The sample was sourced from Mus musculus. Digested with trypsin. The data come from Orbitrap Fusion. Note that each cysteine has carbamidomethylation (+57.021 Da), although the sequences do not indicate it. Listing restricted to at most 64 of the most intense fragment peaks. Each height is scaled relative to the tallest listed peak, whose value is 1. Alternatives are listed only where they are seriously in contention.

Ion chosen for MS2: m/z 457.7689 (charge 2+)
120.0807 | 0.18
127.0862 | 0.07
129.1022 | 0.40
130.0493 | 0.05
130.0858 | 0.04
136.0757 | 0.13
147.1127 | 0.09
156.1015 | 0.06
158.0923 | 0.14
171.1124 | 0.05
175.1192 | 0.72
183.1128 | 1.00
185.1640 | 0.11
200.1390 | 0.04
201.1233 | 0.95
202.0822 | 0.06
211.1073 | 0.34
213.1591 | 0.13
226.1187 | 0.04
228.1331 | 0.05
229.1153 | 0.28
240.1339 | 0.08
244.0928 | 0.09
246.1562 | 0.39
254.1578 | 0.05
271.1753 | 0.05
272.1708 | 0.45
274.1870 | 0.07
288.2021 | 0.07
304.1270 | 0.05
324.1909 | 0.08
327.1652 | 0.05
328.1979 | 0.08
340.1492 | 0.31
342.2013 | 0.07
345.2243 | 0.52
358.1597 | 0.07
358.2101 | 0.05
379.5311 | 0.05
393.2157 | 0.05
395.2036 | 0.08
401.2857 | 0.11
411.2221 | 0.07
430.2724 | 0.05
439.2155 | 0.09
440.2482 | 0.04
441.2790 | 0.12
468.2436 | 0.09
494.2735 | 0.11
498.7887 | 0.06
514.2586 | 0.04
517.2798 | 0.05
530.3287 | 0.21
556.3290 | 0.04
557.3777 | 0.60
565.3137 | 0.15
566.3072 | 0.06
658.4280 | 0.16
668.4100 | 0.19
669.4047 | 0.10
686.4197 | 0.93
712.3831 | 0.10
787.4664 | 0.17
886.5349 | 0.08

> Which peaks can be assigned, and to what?
175.12,y1
246.16,y2
345.22,y3
557.38,y5
686.42,y6
229.12,b2
358.16,b3
158.09,y1-NH3
328.20,y3-NH3
441.28,y4-NH3
668.41,y6-H2O
211.11,b2-H2O
340.15,b3-H2O
439.22,b4-H2O
201.12,a2
171.11,internal-VA
185.16,internal-VL-CO
213.16,internal-VL
324.19,internal-EVL-H2O
342.20,internal-EVL

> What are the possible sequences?
EVEVLVAR
Conf.: 98%
Probably co-isolated: KLDQVEKELLR/3 at m/z 457.60, with y2 288.20, y3 401.29, y4 530.33, y5 658.43, y6 787.47, y7 886.53